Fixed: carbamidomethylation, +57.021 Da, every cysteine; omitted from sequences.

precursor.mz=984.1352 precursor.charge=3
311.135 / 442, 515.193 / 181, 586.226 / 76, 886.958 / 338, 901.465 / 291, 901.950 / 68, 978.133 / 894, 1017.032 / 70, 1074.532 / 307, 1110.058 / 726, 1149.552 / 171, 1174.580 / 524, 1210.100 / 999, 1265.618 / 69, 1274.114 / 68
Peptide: QGSMQAEADEANLYQAENRGELKGNVK (prob. 0.60)
Assignments:
1210.10: y22++
978.13: p-H2O+++
1110.06: y20++
1174.58: y21++
1074.53: y19++
515.19: b5-NH3+
586.23: b6-NH3+
1017.03: y18++
1265.62: y23-NH3++
1274.11: y23++

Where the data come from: The origin of the sample is Pseudomonas putida KT2440. The sample: strain: PaW85 (KT2440 isogenic); material: whole cells; genotype: wild type; medium: M9 glucose + casamino acids; time: mid-log phase. Digestion was done with trypsin. Spectra were acquired on LTQ Orbitrap XL.